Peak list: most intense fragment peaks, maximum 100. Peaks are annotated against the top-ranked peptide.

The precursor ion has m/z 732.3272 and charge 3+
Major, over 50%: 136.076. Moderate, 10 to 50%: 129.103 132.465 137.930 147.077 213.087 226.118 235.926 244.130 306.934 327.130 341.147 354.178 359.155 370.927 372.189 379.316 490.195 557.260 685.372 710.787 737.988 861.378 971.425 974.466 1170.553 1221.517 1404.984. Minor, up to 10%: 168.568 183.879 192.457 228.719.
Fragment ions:
136.076 imm(Y)
147.077 y2
213.087 internal PD
226.118 b2-H2O
244.130 b2
327.130 internal PND
341.147 y4-H2O
354.178 b3-H2O
359.155 y4
372.189 b3
490.195 internal PNDY
557.260 y6
861.378 b7
971.425 y9
974.466 b8
1221.517 y11
Matches:
#1 DKQPNDYLSYYNHPTPDGA, probability 0.90
Chemical formula: C97H135N25O34; Theoretical neutral mass: 2193.9603 Da; Precursor error: -0.3 ppm; Backbone bonds with an ion: 8 of 18; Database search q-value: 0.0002; Stretches of unproven order: D1-K2, P4-Y7, S9-Y10, Y11-H13, P14-T15, P16-D17, G18-A19

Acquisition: The protease used was Asp-N. The peptide ions were fragmented by HCD; the mass spectrometer was Orbitrap Exploris 480.